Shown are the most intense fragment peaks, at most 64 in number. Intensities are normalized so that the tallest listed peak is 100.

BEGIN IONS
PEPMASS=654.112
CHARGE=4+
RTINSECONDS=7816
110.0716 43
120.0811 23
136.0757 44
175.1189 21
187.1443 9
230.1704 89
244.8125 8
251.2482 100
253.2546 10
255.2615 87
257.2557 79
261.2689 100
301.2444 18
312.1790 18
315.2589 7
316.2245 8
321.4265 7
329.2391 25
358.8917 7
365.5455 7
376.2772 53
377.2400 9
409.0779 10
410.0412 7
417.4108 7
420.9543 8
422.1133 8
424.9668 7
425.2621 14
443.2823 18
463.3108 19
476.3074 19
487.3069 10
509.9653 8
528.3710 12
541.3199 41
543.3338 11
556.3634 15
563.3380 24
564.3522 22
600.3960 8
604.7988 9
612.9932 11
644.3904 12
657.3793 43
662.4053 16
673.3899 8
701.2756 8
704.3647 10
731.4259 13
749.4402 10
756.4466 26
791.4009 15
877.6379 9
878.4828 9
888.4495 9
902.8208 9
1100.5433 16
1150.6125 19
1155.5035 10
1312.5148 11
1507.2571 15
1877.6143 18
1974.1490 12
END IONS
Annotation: 376.2772 -> y1, 463.3108 -> y2, 564.3522 -> y3, 377.2400 -> b1, 476.3074 -> b2, 563.3380 -> b3, 662.4053 -> b4, 749.4402 -> b5, 878.4828 -> b6, 644.3904 -> b4-H2O, 731.4259 -> b5-H2O, 120.0811 -> imm F, 230.1704 -> tag ion
Rank 1: (tmt)-FVSVSELK(tmt)EPTDDGSTSK(tmt)
Confidence: 99%
Other contenders: none found
Modified residues: a TMT 6/10/11-plex tag on the N-terminus, a TMT 6/10/11-plex tag on K8 and a TMT 6/10/11-plex tag on K18
Elemental formula: C106[13C]12H192N23[15N]3O39
Backbone bonds with an ion: 9 of 17
From protein: Rab GDP dissociation inhibitor (MGAL_10B006587, A0A8B6BG90)
Protein positions: 379-396
Precursor neutral mass: 2612.419 Da
Order taken from the database: L7-S15

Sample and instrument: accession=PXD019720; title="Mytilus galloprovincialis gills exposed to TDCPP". Species: Mytilus galloprovincialis. Recorded for this sample: run type: fraction series; material: gills; mixed conditions: control, solvent control (acetone) and TDCPP 10 µg/L at 7 and 28 days; extract: high pH reversed-phase peptide fraction; fraction: fraction 5. Proteins were subjected to digestion with trypsin. For these measurements the instrument was LTQ Orbitrap Elite.